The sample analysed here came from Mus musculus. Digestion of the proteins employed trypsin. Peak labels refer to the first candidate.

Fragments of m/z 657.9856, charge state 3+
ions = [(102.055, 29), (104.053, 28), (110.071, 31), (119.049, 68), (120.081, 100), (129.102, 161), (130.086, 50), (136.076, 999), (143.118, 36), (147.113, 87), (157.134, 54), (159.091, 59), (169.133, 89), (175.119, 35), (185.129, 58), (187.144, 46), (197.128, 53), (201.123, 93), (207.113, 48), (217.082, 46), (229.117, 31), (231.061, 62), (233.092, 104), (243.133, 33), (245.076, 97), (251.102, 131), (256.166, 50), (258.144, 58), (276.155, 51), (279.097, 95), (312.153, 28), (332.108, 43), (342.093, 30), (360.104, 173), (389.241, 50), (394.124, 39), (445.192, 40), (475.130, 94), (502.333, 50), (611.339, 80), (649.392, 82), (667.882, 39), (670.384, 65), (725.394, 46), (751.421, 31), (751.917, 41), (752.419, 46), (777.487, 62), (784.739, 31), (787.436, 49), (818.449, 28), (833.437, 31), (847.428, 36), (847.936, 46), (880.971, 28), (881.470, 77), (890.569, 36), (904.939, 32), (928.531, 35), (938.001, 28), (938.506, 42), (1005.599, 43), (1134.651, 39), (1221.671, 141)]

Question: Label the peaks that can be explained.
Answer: 147.113: y1, 276.155: y2, 389.241: y3, 649.392: y5, 777.487: y6, 890.569: y7, 1005.599: y8, 1134.651: y9, 1221.671: y10, 611.339: y10++, 667.882: y11++, 725.394: y12++, 847.428: y14++, 904.939: y15++, 279.097: b2, 394.124: b3, 129.102: y1-H2O, 130.086: y1-NH3, 258.144: y2-H2O, 251.102: a2, 201.123: internal IS, 217.082: internal SE, 229.117: internal DI, 231.061: internal DD, 243.133: internal LE, 245.076: internal DE, 332.108: internal SED, 342.093: internal DDE-H2O, 360.104: internal DDE, 445.192: internal EDIS, 475.130: internal DDED, 102.055: immonium E, 120.081: immonium F, 136.076: immonium Y, 847.936: y14++ iso1

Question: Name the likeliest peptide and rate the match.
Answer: {"YDDEDISEDIKFLLEK": "99%"}

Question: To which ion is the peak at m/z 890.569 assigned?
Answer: What appears at m/z 890.569 is y7, namely the last 7 residues (IKFLLEK), charge 1+.

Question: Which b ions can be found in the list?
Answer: b2 and b3.

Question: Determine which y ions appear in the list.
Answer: y1, y2, y3, y5, y6, y7, y8, y9, y10, y11, y12, y14 and y15.

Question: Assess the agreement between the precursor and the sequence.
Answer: The deviation from the calculated m/z of 657.9860 is -0.6 ppm.